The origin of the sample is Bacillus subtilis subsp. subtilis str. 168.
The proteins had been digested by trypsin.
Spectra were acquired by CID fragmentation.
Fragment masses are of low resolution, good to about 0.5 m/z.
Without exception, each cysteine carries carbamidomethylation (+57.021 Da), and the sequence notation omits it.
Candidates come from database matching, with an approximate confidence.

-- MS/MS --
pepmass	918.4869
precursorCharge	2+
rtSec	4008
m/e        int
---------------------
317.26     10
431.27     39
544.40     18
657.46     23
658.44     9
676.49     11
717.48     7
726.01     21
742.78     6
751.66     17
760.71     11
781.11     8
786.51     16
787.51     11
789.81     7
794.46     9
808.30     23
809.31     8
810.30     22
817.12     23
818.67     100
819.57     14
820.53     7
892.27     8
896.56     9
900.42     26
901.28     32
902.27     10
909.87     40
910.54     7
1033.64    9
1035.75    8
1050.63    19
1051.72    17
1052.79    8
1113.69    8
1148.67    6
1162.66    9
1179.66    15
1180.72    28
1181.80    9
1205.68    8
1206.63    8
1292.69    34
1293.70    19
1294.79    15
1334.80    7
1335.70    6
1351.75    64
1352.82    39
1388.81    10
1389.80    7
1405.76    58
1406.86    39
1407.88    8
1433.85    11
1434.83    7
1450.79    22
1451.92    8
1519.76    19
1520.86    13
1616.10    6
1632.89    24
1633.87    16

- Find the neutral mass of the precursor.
  Result 1834.959 Da; calc: (m/z − 1.00728) × 2.

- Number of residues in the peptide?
  17 amino acid residues.

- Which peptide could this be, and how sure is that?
  SIGQVGNEQHELINIGK
How sure: secure

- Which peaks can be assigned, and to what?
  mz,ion
317.26,y3+
431.27,y4+
544.40,y5+
657.46,y6+
658.44,y6+ iso1
676.49,y12++
726.01,y13++
781.11,y14-H2O++
786.51,y7+
789.81,y14++
817.12,b15++
818.67,y15++
896.56,b9-NH3+
909.87,prec-H2O++
1033.64,y9-H2O+
1050.63,b10+
1162.66,y10-H2O+ or b11-NH3+
1179.66,b11+
1180.72,y10+
1181.80,y10+ iso1
1292.69,b12+
1293.70,b12+ iso1
1334.80,y12-NH3+
1335.70,y12-NH3+ iso1
1351.75,y12+
1352.82,y12+ iso1
1388.81,b13-NH3+
1389.80,b13-NH3+ iso1
1405.76,b13+
1406.86,b13+ iso1
1433.85,y13-NH3+
1434.83,y13-NH3+ iso1
1450.79,y13+
1451.92,y13+ iso1
1519.76,b14+
1520.86,b14+ iso1
1632.89,b15+
1633.87,b15+ iso1

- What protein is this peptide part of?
  Large ribosomal subunit protein uL2 (rplB, P42919), residues 191 to 207.